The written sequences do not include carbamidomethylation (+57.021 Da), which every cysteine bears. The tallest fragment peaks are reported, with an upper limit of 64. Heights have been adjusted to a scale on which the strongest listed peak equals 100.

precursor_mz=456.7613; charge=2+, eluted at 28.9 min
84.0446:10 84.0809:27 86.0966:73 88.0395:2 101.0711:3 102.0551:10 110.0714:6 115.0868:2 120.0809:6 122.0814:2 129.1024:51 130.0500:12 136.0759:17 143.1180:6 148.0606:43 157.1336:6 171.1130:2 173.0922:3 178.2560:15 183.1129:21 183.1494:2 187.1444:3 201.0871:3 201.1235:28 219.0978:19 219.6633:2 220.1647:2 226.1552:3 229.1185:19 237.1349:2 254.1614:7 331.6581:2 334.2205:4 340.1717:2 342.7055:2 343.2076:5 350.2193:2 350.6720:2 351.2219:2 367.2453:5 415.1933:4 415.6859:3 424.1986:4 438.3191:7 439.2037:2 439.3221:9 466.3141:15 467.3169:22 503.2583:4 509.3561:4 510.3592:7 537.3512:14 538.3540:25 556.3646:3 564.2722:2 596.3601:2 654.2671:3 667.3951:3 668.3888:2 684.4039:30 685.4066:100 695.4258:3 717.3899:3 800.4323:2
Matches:
- LDPRLVAE (confidence 0.65)
Assignments:
84.0446 10 immonium E-H2O
84.0809 27 ?
86.0966 73 immonium L/I
88.0395 2 immonium D
101.0711 3 ?
102.0551 10 immonium E
110.0714 6 ?
115.0868 2 ?
120.0809 6 ?
122.0814 2 ?
129.1024 51 ?
130.0500 12 y1-H2O
136.0759 17 ?
143.1180 6 ?
148.0606 43 y1
157.1336 6 ?
171.1130 2 ?
173.0922 3 ?
178.2560 15 ?
183.1129 21 ?
183.1494 2 ?
187.1444 3 ?
201.0871 3 y2-H2O
201.1235 28 a2
219.0978 19 y2
219.6633 2 ?
220.1647 2 ?
226.1552 3 ?
229.1185 19 b2
237.1349 2 ?
254.1614 7 ?
331.6581 2 ?
334.2205 4 ?
340.1717 2 ?
342.7055 2 y6++
343.2076 5 ?
350.2193 2 ?
350.6720 2 ?
351.2219 2 ?
367.2453 5 internal PRL
415.1933 4 ?
415.6859 3 ?
424.1986 4 ?
438.3191 7 ?
439.2037 2 ?
439.3221 9 ?
466.3141 15 internal PRLV
467.3169 22 ?
503.2583 4 ?
509.3561 4 ?
510.3592 7 ?
537.3512 14 internal PRLVA
538.3540 25 ?
556.3646 3 ?
564.2722 2 ?
596.3601 2 ?
654.2671 3 ?
667.3951 3 ?
668.3888 2 ?
684.4039 30 y6
685.4066 100 ?
695.4258 3 ?
717.3899 3 ?
800.4323 2 ?

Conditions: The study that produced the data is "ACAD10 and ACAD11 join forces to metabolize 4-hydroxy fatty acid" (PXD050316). The sample comes from Homo sapiens. Digestion: Glu-C. Instrument and fragmentation method: Orbitrap Fusion Lumos, HCD.